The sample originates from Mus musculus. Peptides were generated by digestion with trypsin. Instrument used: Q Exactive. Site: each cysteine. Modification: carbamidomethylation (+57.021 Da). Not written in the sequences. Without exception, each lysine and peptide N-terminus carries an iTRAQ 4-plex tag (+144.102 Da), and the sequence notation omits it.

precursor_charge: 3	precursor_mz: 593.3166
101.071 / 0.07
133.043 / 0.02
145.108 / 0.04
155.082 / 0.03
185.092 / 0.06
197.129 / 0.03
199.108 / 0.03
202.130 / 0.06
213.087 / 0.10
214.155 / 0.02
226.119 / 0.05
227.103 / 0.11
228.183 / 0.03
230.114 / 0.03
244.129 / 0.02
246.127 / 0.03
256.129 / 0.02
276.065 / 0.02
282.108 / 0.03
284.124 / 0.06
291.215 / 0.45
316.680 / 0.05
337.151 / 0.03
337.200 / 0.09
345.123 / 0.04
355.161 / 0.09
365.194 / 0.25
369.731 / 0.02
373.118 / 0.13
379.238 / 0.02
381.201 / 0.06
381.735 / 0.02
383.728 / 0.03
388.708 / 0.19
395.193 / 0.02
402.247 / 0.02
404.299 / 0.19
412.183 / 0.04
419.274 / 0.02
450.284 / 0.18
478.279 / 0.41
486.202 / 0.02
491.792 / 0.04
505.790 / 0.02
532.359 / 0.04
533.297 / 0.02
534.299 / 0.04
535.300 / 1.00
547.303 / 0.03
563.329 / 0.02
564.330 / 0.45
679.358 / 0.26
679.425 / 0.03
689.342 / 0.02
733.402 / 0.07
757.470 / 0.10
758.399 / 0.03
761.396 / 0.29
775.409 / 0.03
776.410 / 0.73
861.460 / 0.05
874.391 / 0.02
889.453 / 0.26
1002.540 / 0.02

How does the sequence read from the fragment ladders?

With a charge of 3+, the precursor at m/z 593.3166 amounts to 1776.928 Da as a neutral molecule.

y ions in order from the C-terminus, measured from water plus a proton (19.018):
y1 291.215: +272.197 = K(+144.10)
y2 404.299: +113.084 = L/I
y3 564.330: +160.031 = C(+57.02)
y4 679.358: +115.028 = D
y5 776.410: +97.052 = P
Subtracting the last y ion from MH+: 1001.53 = an open gap

Reading from the N-terminal end, the b series starts at a proton (1.007):
b1 202.130: +201.123 = G with the terminal +144.10
b2 365.194: +163.064 = Y
b3 478.279: +113.085 = L/I
b4 535.300: +57.021 = G
b6 761.396: +226.096 = a gap that could be E + P
b7 889.453: +128.057 = Q
b8 1002.540: +113.087 = L/I

Reading, N- to C-terminus: GYLG[226.096 Da]QLPDCLK (unresolved stretches are given as masses). I and L are not distinguished.

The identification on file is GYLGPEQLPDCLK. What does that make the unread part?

PE accounts for the 226.096 gap (calc. 226.095).
Calculated mass 1776.932 Da; observed 1776.928 Da.

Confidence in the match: confident
Fragment matches:
535.300	b4
776.410	y5
291.215	y1
564.330	y3
478.279	b3
761.396	b6
679.358	y4
889.453	b7
365.194	b2
404.299	y2
388.708	y5²⁺
450.284	a3
373.118	int PDC
227.103	int PE
213.087	int PD
355.161	int PEQ
337.200	a2
733.402	a6
101.071	immonium Q
202.130	b1
185.092	int PD-CO
284.124	int GPE
861.460	a7
145.108	cleaved tag
412.183	int GPEQ
758.399	y5-H2O
547.303	y3-NH3
155.082	int GP
337.151	int PEQ-H2O
199.108	int PE-CO
486.202	int LPDC
133.043	immonium C(cam)
276.065	int DC
1002.540	b8